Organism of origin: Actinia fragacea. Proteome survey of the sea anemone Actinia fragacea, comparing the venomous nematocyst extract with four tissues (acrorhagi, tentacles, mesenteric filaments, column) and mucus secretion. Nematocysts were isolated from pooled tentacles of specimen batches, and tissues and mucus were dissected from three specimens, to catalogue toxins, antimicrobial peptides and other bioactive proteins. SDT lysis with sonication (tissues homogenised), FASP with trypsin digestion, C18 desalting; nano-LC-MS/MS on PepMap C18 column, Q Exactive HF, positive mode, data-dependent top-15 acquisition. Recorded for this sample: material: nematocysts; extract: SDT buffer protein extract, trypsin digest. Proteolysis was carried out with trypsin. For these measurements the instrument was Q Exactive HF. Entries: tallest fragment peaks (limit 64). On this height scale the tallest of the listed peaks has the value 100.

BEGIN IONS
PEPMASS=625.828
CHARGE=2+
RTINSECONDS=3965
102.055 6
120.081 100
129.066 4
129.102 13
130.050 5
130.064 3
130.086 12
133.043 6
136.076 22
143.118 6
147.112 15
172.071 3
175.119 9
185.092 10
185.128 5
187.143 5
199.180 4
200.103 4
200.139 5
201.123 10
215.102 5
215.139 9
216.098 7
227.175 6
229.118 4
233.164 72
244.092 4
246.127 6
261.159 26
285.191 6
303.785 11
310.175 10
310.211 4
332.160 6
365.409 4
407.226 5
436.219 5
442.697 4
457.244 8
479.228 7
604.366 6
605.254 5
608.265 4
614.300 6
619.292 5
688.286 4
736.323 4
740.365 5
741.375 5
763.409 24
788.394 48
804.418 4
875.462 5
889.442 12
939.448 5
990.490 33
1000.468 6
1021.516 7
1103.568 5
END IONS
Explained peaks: y1 = 147.112 | y2 = 310.175 | y3 = 457.244 | y6 = 788.394 | y7 = 889.442 | y8 = 990.490 | y9 = 1103.568 | b2 = 261.159 | y1-H2O = 129.102 | y1-NH3 = 130.086 | y7-H2O++ = 436.219 | a2 = 233.164 | int PS = 185.092 | int LT-CO = 187.143 | int LT = 215.139 | int PSF = 332.160 | int PSFF = 479.228 | immonium F = 120.081 | immonium Y = 136.076
Match: FLTTPSFFYK [near certain, 99%]
PTMs: none
Molecular formula: C64H87N11O15
Bond coverage: 7 of 9
Protein match: Derlin (LOC116293092, A0A6P8HMZ1)
Position in protein: 202-211
Precursor neutral mass: 1249.641 Da